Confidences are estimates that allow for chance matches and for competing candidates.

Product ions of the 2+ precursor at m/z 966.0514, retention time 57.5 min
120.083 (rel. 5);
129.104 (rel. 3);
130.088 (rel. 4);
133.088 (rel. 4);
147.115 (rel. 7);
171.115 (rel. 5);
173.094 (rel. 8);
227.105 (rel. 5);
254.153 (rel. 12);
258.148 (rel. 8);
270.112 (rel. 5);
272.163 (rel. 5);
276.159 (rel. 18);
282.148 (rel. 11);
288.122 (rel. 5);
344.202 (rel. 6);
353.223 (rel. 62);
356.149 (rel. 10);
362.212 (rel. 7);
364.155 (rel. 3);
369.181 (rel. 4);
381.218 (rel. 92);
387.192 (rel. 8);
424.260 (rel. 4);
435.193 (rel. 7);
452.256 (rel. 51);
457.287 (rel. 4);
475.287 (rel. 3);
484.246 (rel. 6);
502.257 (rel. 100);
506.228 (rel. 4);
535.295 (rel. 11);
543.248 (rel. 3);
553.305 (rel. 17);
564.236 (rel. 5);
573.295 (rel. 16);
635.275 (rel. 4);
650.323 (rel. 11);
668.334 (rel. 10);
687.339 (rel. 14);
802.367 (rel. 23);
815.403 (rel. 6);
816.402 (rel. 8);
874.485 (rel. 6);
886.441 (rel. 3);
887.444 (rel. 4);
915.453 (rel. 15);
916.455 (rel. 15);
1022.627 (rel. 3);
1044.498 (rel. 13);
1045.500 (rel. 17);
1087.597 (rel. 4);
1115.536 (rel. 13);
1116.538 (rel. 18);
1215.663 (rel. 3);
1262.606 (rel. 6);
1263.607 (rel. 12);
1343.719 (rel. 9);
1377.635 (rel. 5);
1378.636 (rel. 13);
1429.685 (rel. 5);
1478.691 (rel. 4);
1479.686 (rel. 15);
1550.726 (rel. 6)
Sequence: LFTLLGAQNVASLQTAQR - 90%
Formula: C85H143N25O26 | Calculated monoisotopic mass: 1930.0636 Da | Precursor error: +12.8 ppm | Bonds covered: 4 of 17 | Protein's organism: Leuconostoc gasicomitatum | Neutral mass: 1930.088 Da | Residues the ladder does not order: L1-T3, G6-Q8, N9-V10, A11-R18
Matched peaks: 120.08 [immonium F] | 344.20 [b3-H2O] | 362.21 [b3] | 457.29 [b4-H2O] | 535.30 [y10-H2O++] | 874.49 [y8] | 1087.60 [y10] | 1343.72 [y13]

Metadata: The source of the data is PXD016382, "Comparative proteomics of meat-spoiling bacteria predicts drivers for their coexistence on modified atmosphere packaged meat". Sample conditions: material: bacterial cells; medium: meat simulation medium; time: exponential growth phase. Peptides were generated by digestion with trypsin. The instrument in this experiment was Q Exactive HF-X; ions were fragmented by HCD.